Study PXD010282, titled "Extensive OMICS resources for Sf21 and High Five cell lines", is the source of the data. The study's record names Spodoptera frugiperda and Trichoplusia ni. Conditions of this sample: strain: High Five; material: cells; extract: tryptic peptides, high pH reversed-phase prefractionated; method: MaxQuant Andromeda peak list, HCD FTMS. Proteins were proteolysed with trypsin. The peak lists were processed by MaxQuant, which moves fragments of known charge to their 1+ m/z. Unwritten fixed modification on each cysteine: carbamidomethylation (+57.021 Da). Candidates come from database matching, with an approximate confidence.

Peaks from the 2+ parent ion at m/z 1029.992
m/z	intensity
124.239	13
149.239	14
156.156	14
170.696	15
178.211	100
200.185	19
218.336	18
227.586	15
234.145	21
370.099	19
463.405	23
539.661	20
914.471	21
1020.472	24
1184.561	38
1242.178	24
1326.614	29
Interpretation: DKFNDLAAFQNEFADVSK
Reliability: tentative, 60%
Measured neutral mass: 2057.969 Da
Peaks accounted for: y2 (234.145), y10 (1184.561), y12 (1326.614), y9-NH3 (1020.472)